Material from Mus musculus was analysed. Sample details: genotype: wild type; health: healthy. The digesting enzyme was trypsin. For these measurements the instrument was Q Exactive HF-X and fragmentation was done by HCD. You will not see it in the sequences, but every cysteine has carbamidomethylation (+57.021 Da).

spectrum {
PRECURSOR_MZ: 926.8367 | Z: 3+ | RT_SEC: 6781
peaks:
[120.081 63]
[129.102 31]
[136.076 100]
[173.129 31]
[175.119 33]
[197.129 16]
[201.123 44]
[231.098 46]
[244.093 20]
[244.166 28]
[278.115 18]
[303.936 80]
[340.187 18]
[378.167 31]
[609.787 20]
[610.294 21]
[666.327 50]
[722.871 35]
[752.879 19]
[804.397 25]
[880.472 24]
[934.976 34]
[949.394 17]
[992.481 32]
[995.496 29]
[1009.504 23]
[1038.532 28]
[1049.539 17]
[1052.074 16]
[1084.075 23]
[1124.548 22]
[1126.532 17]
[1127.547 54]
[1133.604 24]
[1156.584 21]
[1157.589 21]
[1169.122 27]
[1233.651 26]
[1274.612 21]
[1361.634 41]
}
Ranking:
1. SLLQAVANLPYKGGNTLTGM[+15.9949]ALNFIR (confidence 90%)
Calculated mass: 2777.4898 Da; Bond coverage: 8 of 25; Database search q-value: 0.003; Source protein: Collagen alpha-1(XII) chain (Col12a1, Q60847); Taxon: Mus musculus; Measured neutral mass: 2777.488 Da; Order taken from the database: S1-L2, L3-Q4, A7-L9, P10-L17, T18-G19, M20-I25
Identified fragments: [(175.12, "y1"), (880.47, "y7"), (1038.53, "y9"), (934.98, "y17^2"), (1084.08, "y20^2"), (1133.60, "y21^2"), (1169.12, "y22^2"), (201.12, "b2"), (1052.07, "y20-CH4SO^2"), (173.13, "a2"), (120.08, "immonium F"), (136.08, "immonium Y")]